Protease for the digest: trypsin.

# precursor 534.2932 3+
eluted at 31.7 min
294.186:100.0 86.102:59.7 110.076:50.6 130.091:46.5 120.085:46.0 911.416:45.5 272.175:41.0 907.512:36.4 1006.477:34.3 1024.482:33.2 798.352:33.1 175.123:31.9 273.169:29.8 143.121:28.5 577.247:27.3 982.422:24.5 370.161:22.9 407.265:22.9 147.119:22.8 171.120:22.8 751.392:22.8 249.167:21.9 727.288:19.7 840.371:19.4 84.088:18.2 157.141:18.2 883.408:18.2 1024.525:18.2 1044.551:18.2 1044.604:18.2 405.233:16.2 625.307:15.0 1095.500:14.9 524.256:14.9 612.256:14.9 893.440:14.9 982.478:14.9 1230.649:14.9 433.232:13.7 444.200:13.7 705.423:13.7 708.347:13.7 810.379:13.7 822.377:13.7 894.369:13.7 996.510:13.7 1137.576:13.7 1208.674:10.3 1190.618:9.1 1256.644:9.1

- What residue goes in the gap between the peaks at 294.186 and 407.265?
  The interval measures 113.079 and matches leucine or isoleucine (L/I), residue mass 113.084.

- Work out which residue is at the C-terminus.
  The residue is lysine (K).

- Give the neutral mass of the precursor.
  The expression (m/z − 1.00728) × 3 evaluates to 1599.858 Da.

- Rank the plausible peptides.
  {"VALSGEHTTNALLFK": "99%"}

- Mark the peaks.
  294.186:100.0[y2] 86.102:59.7[unassigned] 110.076:50.6[unassigned] 130.091:46.5[y1-NH3] 120.085:46.0[unassigned] 911.416:45.5[unassigned] 272.175:41.0[unassigned] 907.512:36.4[y8] 1006.477:34.3[unassigned] 1024.482:33.2[unassigned] 798.352:33.1[unassigned] 175.123:31.9[unassigned] 273.169:29.8[unassigned] 143.121:28.5[a2] 577.247:27.3[unassigned] 982.422:24.5[unassigned] 370.161:22.9[unassigned] 407.265:22.9[y3] 147.119:22.8[unassigned] 171.120:22.8[unassigned] 751.392:22.8[y14^2+] 249.167:21.9[unassigned] 727.288:19.7[unassigned] 840.371:19.4[unassigned] 84.088:18.2[unassigned] 157.141:18.2[unassigned] 883.408:18.2[unassigned] 1024.525:18.2[unassigned] 1044.551:18.2[unassigned] 1044.604:18.2[y9] 405.233:16.2[unassigned] 625.307:15.0[unassigned] 1095.500:14.9[unassigned] 524.256:14.9[unassigned] 612.256:14.9[unassigned] 893.440:14.9[unassigned] 982.478:14.9[unassigned] 1230.649:14.9[y11] 433.232:13.7[unassigned] 444.200:13.7[unassigned] 705.423:13.7[y6] 708.347:13.7[unassigned] 810.379:13.7[unassigned] 822.377:13.7[unassigned] 894.369:13.7[unassigned] 996.510:13.7[unassigned] 1137.576:13.7[unassigned] 1208.674:10.3[unassigned] 1190.618:9.1[unassigned] 1256.644:9.1[unassigned]

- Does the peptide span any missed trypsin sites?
  Missed cleavages: none.

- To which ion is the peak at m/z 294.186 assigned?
  The ion at m/z 294.186 is y2, corresponding to the last 2 residues (FK), charge 1+.